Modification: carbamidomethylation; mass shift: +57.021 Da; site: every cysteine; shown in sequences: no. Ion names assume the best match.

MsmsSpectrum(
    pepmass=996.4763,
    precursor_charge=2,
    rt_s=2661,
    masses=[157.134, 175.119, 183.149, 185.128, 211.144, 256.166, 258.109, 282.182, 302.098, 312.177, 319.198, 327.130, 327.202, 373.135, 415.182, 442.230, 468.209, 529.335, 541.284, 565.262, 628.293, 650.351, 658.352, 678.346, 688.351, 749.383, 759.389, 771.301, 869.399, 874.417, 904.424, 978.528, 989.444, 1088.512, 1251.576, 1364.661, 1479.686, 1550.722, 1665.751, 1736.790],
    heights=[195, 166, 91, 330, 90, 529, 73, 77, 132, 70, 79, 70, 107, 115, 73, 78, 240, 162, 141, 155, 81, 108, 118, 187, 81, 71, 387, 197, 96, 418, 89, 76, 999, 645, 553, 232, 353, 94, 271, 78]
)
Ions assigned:
* 175.119 = y1 +R
* 312.177 = y2 +H
* 541.284 = y5 +GTA
* 688.351 = y6 +F
* 759.389 = y7 +A
* 874.417 = y8 +D
* 989.444 = y9 +N(deam)
* 1088.512 = y10 +V
* 1251.576 = y11 +Y
* 1364.661 = y12 +L
* 1479.686 = y13 +D
* 1550.722 = y14 +A
* 1665.751 = y15 +N(deam)
* 1736.790 = y16 +A
* 185.128 = b2 +AL
* 256.166 = b3 +A
* 327.202 = b4 +A
* 442.230 = b5 +N(deam)
* 628.293 = b7 +AD
* 157.134 = a2
* 258.109 = int(AAN(deam))
* 302.098 = int(N(deam)AD)
* 373.135 = int(AN(deam)AD)
* 415.182 = int(N(deam)ADL)
Hits:
* ALAAN(deam)ADLYVN(deam)DAFGTAHR, 0.99
Elemental formula: C87H130N24O30
Calculated mass: 1990.9385 Da
Matched intensity: 77%
Organism: Synechocystis sp.
Neutral mass: 1990.938 Da
Stretches of unproven order: A1-L2, G15-A17

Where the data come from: Species: Synechocystis sp. PCC 6803 substr. GT-I. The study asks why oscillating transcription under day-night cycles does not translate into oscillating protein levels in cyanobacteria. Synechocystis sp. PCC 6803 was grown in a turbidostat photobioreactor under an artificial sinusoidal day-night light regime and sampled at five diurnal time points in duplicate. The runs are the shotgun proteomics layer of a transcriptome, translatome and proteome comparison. Recorded for this sample: strain: PCC 6803 substrain GT-I; material: cells; medium: BG-11; setting: turbidostat photobioreactor, artificial day-night light regime, 7% CO2. Proteolysis: trypsin. The measurements used Q Exactive HF as the mass spectrometer and HCD for fragmentation.